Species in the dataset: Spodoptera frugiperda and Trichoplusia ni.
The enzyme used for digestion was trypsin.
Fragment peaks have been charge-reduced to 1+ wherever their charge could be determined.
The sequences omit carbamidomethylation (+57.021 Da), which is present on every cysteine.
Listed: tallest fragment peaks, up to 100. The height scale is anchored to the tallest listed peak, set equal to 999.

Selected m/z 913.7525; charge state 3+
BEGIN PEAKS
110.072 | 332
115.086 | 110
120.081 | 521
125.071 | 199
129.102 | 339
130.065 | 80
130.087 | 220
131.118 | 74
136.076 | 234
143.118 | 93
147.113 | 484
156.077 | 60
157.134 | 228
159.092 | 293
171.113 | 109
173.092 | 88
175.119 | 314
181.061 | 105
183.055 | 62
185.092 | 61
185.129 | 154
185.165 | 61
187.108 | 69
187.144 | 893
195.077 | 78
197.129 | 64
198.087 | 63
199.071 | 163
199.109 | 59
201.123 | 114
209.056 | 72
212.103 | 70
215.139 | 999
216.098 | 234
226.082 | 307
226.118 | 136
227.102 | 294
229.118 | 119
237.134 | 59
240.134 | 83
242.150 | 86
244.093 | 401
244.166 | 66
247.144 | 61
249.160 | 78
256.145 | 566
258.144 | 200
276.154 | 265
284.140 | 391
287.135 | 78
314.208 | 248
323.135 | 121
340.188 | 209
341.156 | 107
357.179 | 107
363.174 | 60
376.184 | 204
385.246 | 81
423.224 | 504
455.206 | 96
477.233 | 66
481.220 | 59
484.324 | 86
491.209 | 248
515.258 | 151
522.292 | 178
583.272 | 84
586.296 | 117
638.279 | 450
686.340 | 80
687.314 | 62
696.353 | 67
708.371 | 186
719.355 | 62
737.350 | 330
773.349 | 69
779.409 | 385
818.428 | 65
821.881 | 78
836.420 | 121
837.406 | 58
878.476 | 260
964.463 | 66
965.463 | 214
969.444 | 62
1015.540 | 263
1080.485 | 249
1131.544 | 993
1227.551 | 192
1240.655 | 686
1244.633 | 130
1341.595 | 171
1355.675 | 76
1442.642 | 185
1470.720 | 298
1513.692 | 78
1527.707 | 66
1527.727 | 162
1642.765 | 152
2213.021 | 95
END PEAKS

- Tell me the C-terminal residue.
  Lysine, written K.

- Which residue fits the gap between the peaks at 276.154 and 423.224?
  For a gap of 147.070, the match is phenylalanine (F), with residue mass 147.068.

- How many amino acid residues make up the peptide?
  Its length is 24 residues.

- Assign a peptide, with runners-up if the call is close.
  ENPWGNNTALDGDDPQHVAWVFEK - confident

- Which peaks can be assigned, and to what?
  147.11 (y_1) | 276.15 (y_2) | 423.22 (y_3) | 522.29 (y_4) | 708.37 (y_5) | 779.41 (y_6) | 878.48 (y_7) | 1015.54 (y_8) | 1240.66 (y_10) | 1355.68 (y_11) | 1470.72 (y_12) | 1527.73 (y_13) | 1642.77 (y_14) | 821.88 (y_14++) | 964.46 (y_17++) | 2213.02 (y_20) | 244.09 (b_2) | 129.10 (y_1-H2O) | 130.09 (y_1-NH3) | 258.14 (y_2-H2O) | 226.08 (b_2-H2O) | 323.14 (b_3-H2O) | 1080.49 (b_10-NH3) | 216.10 (a_2) | 287.14 (internal NTA) | 357.18 (internal ALDG) | 376.18 (internal VFE) | 455.21 (internal NPWG) | 110.07 (Imm-H) | 120.08 (Imm-F) | 159.09 (Imm-W)

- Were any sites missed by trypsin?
  None.

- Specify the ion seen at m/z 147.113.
  The m/z 147.113 peak is y_1, meaning the last residue (K), charge 1+.